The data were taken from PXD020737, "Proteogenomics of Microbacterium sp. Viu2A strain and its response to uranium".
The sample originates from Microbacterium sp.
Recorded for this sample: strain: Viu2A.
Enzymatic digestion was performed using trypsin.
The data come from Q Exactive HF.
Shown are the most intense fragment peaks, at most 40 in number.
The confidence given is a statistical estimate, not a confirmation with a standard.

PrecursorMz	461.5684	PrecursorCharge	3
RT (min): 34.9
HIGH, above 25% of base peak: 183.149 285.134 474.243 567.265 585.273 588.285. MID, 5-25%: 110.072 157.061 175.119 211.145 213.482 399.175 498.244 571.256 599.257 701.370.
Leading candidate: HFGGVSPINGQNR 0.99
Modified residues: none
Elemental formula: C59H91N21O18
Theoretical neutral mass: 1381.6851 Da
Explained intensity: 95%
Bond coverage: 8 of 12
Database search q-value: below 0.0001
Neutral mass: 1381.683 Da
Stretches of unproven order: H1-F2, G10-N12
Assignments: imm(H) = 110.072; y1 = 175.119; int PI-28 = 183.149; int PI = 211.145; b2 = 285.134; b4 = 399.175; y4 = 474.243; b5 = 498.244; b6-18 = 567.265; y5-17 = 571.256; b6 = 585.273; y5 = 588.285; y6 = 701.370